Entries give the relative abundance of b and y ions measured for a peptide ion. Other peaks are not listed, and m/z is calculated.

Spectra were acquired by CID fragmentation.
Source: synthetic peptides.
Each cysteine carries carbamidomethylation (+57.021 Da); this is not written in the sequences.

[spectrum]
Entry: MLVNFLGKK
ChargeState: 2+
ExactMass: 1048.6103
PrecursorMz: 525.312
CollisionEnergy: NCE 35
|Ion m/z|RelativeIntensity|Annotation|
|-----|-----|-----|
|245.1318|32|b2|
|275.2078|1|y2|
|296.6945|1|y5²⁺|
|332.2292|9|y3|
|344.2002|9|b3|
|353.7159|1|y6²⁺|
|403.2502|22|y7²⁺|
|445.3133|7|y4|
|452.2597|1|b8²⁺|
|458.2432|2|b4|
|459.7922|22|y8²⁺|
|592.3817|11|y5|
|605.3116|3|b5|
|706.4246|51|y6|
|718.3956|4|b6|
|775.4171|1|b7|
|805.4930|100|y7|
|903.5121|6|b8|
|918.5771|14|y8|

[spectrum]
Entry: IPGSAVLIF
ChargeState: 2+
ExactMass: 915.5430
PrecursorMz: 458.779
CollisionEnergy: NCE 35
|Ion m/z|RelativeIntensity|Annotation|
|-----|-----|-----|
|166.0863|39|y1|
|211.1441|2|b2|
|279.1703|11|y2|
|355.1976|2|b4|
|392.2544|5|y3|
|426.2347|3|b5|
|491.3228|1|y4|
|525.3031|5|b6|
|638.3872|18|b7|
|649.3920|1|y6|
|751.4713|100|b8|
|803.4662|2|y8|

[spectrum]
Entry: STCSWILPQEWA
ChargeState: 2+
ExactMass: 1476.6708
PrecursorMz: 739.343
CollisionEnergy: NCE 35
|Ion m/z|RelativeIntensity|Annotation|
|-----|-----|-----|
|276.1343|3|y2|
|349.1176|1|b3|
|405.1768|1|y3|
|436.1497|1|b4|
|533.2354|1|y4|
|622.2290|10|b5|
|630.2882|100|y5|
|743.3723|7|y6|
|848.3971|70|b7|
|856.4564|12|y7|
|945.4499|1|b8|
|1042.5356|2|y8|
|1073.5084|2|b9|
|1129.5676|1|y9|
|1202.5510|7|b10|
|1289.5983|1|y10|
|1388.6304|1|b11|

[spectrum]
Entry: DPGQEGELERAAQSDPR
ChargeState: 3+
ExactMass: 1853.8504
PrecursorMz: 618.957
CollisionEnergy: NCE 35
|Ion m/z|RelativeIntensity|Annotation|
|-----|-----|-----|
|175.1190|1|y1|
|194.1030|1|y3²⁺|
|213.0870|1|b2|
|270.1085|1|b3|
|272.1717|35|y2|
|301.6483|1|y5²⁺|
|337.1668|1|y6²⁺|
|372.6854|1|y7²⁺|
|387.1987|1|y3|
|398.1670|3|b4|
|450.7359|1|y8²⁺|
|474.2307|1|y4|
|515.2573|1|y9²⁺|
|527.2096|3|b5|
|556.2543|1|b10²⁺|
|571.7993|1|y10²⁺|
|584.2311|1|b6|
|591.7729|2|b11²⁺|
|602.2892|3|y5|
|627.2914|2|b12²⁺|
|664.8313|6|y12²⁺|
|673.3264|1|y6|
|691.3207|8|b13²⁺|
|713.2737|2|b7|
|729.3526|8|y13²⁺|
|734.8368|5|b14²⁺|
|744.3635|1|y7|
|792.3502|100|b15²⁺|
|793.3819|25|y14²⁺|
|821.8926|6|y15²⁺|
|826.3577|1|b8|
|840.8766|1|b16²⁺|
|870.4190|1|y16²⁺|
|900.4646|1|y8|
|955.4003|1|b9|
|1029.5072|1|y9|
|1111.5015|1|b10|
|1142.5913|1|y10|
|1182.5386|1|b11|
|1253.5757|2|b12|
|1271.6339|1|y11|
|1381.6343|1|b13|

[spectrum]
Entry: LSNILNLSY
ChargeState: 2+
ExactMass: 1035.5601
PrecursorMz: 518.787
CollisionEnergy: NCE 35
|Ion m/z|RelativeIntensity|Annotation|
|-----|-----|-----|
|182.0812|82|y1|
|201.1234|6|b2|
|269.1132|16|y2|
|315.1663|7|b3|
|382.1973|45|y3|
|428.2504|71|b4|
|496.2402|100|y4|
|541.3344|62|b5|
|609.3243|34|y5|
|655.3774|51|b6|
|722.4083|3|y6|
|768.4614|17|b7|
|836.4512|2|y7|
|855.4935|81|b8|
|923.4833|5|y8|

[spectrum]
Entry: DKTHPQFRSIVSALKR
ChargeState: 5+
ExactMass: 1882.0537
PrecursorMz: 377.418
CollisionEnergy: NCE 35
|Ion m/z|RelativeIntensity|Annotation|
|-----|-----|-----|
|139.4375|1|y3³⁺|
|152.1106|1|y2²⁺|
|163.1165|1|y4³⁺|
|173.0921|1|b3²⁺|
|175.1190|8|y1|
|192.1272|1|y5³⁺|
|208.6526|5|y3²⁺|
|225.1500|1|y6³⁺|
|236.4539|1|b6³⁺|
|241.6215|9|b4²⁺|
|244.1292|2|b2|
|244.1712|2|y4²⁺|
|262.8447|1|y7³⁺|
|285.4767|2|b7³⁺|
|287.6872|4|y5²⁺|
|290.1479|1|b5²⁺|
|303.2139|11|y2|
|337.2214|5|y6²⁺|
|337.5104|5|b8³⁺|
|343.8891|5|y9³⁺|
|345.1768|5|b3|
|392.9119|15|y10³⁺|
|404.2158|2|b10³⁺|
|416.2980|8|y3|
|435.5981|12|y11³⁺|
|437.2386|6|b11³⁺|
|437.2794|6|y8²⁺|
|466.2492|8|b12³⁺|
|467.9490|100|y12³⁺|
|482.2358|21|b4|
|487.3351|4|y4|
|489.9283|4|b13³⁺|
|513.6353|3|y13³⁺|
|515.3300|6|y9²⁺|
|527.6230|1|b14³⁺|
|547.3179|1|y14³⁺|
|549.2780|1|b9²⁺|
|570.3213|1|b15³⁺|
|574.3671|6|y5|
|579.2885|1|b5|
|588.8642|4|y10²⁺|
|590.0162|1|y15³⁺|
|605.8200|1|b10²⁺|
|652.8935|3|y11²⁺|
|655.3542|1|b11²⁺|
|673.4355|1|y6|
|698.8702|3|b12²⁺|
|701.4199|1|y12²⁺|
|734.3888|1|b13²⁺|
|786.5196|1|y7|
|820.4732|1|y14²⁺|
|854.4155|1|b7|
|873.5516|1|y8|

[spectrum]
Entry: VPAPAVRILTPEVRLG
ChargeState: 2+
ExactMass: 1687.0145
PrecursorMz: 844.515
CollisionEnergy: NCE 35
|Ion m/z|RelativeIntensity|Annotation|
|-----|-----|-----|
|268.1656|2|b3|
|345.2245|2|y3|
|365.2183|1|b4|
|436.2554|2|b5|
|444.2929|88|y4|
|459.3002|1|b9²⁺|
|499.3057|1|y9²⁺|
|535.3239|2|b6|
|558.3504|1|b11²⁺|
|573.3355|2|y5|
|577.3562|2|y10²⁺|
|622.8717|2|b12²⁺|
|626.8904|2|y11²⁺|
|662.4090|1|y12²⁺|
|670.3882|23|y6|
|672.4059|4|b13²⁺|
|691.4250|7|b7|
|710.9354|19|y13²⁺|
|746.4539|11|y14²⁺|
|750.4565|68|b14²⁺|
|771.4359|14|y7|
|794.9803|5|y15²⁺|
|804.5090|5|b8|
|806.9985|7|b15²⁺|
|884.5200|15|y8|
|917.5931|9|b9|
|997.6041|17|y9|
|1018.6407|16|b10|
|1115.6935|1|b11|
|1153.7052|1|y10|
|1244.7361|100|b12|
|1252.7736|1|y11|
|1323.8107|1|y12|
|1343.8046|5|b13|
|1420.8634|1|y13|
|1491.9005|1|y14|
|1499.9056|1|b14|

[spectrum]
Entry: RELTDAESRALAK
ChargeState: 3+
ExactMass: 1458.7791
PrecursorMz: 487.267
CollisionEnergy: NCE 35
|Ion m/z|RelativeIntensity|Annotation|
|-----|-----|-----|
|143.5791|1|b2²⁺|
|147.1128|3|y1|
|166.1206|1|y3²⁺|
|200.1212|2|b3²⁺|
|218.1499|3|y2|
|250.6450|1|b4²⁺|
|279.6897|1|y5²⁺|
|286.1510|1|b2|
|308.1585|1|b5²⁺|
|323.2057|35|y6²⁺|
|331.2340|1|y3|
|343.6770|1|b6²⁺|
|387.7271|1|y7²⁺|
|399.2350|2|b3|
|402.2711|1|y4|
|408.1983|1|b7²⁺|
|423.2456|77|y8²⁺|
|480.7591|1|y9²⁺|
|500.2827|3|b4|
|529.7649|5|b9²⁺|
|531.2829|1|y10²⁺|
|558.3722|1|y5|
|565.2834|10|b10²⁺|
|587.8250|2|y11²⁺|
|615.3097|46|b5|
|621.8255|22|b11²⁺|
|645.4042|5|y6|
|652.3463|1|y12²⁺|
|657.3441|100|b12²⁺|
|686.3468|4|b6|
|774.4468|2|y7|
|815.3893|15|b7|
|845.4839|1|y8|
|902.4214|1|b8|
|960.5109|1|y9|
|1058.5225|1|b9|
|1061.5586|1|y10|
|1129.5596|1|b10|
|1174.6426|1|y11|
|1242.6437|1|b11|